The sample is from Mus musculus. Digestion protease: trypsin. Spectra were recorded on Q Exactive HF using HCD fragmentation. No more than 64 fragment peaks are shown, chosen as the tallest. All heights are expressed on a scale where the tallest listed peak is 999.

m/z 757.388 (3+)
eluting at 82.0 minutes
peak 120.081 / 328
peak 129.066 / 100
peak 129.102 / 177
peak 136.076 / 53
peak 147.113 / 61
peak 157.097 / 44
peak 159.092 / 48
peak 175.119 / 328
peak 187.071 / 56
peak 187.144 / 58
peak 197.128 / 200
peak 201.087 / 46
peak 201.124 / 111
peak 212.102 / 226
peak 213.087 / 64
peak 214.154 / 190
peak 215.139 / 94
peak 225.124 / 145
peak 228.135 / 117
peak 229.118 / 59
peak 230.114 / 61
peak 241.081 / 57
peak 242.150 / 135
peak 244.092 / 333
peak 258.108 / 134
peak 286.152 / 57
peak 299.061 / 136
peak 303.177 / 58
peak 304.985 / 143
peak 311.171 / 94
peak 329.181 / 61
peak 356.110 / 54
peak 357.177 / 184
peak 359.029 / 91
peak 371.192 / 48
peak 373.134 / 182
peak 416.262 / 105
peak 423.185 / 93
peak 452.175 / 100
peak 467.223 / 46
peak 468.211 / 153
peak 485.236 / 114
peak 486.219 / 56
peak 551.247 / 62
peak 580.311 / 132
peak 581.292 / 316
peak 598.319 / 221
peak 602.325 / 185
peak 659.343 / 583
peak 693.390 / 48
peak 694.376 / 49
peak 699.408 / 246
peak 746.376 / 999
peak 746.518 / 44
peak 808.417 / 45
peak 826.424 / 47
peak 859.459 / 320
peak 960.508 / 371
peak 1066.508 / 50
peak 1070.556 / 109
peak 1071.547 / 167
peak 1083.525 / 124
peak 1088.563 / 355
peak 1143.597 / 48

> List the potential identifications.
QIENIIDQEVQTLSGGELQR
Posterior probability: 99%

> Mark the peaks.
175.119 (y1+ +R); 303.177 (y2+ +Q); 416.262 (y3+ +L); 602.325 (y5+ +GE); 659.343 (y6+ +G); 746.376 (y7+ +S); 859.459 (y8+ +L); 960.508 (y9+ +T); 1088.563 (y10+ +Q); 1071.547 (y19++); 242.150 (b2+ +QI); 371.192 (b3+ +E); 485.236 (b4+ +N); 598.319 (b5+ +I); 826.424 (b7+ +ID); 1083.525 (b9+ +QE); 286.152 (y2-NH3+); 1070.556 (y10-H2O+); 225.124 (b2-NH3+); 467.223 (b4-H2O+); 468.211 (b4-NH3+); 580.311 (b5-H2O+); 581.292 (b5-NH3+); 693.390 (b6-H2O+); 694.376 (b6-NH3+); 808.417 (b7-H2O+); 1066.508 (b9-NH3+); 214.154 (a2+); 187.071 (GE internal); 187.144 (TL-CO internal); 197.128 (TL-H2O internal); 201.124 (LS internal); 212.102 (QT-H2O internal); 215.139 (TL internal); 228.135 (NI internal); 229.118 (ID internal); 230.114 (QT internal); 244.092 (EN internal); 258.108 (QE internal); 311.171 (VQT-H2O internal); 329.181 (VQT internal); 357.177 (IEN internal); 373.134 (DQE internal); 486.219 (IDQE internal)

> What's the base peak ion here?
What appears at m/z 746.376 is y7+, namely the last 7 residues (SGGELQR), charge 1+.

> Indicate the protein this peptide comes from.
ATP-binding cassette sub-family E member 1 (Abce1, P61222), residues 450 to 469.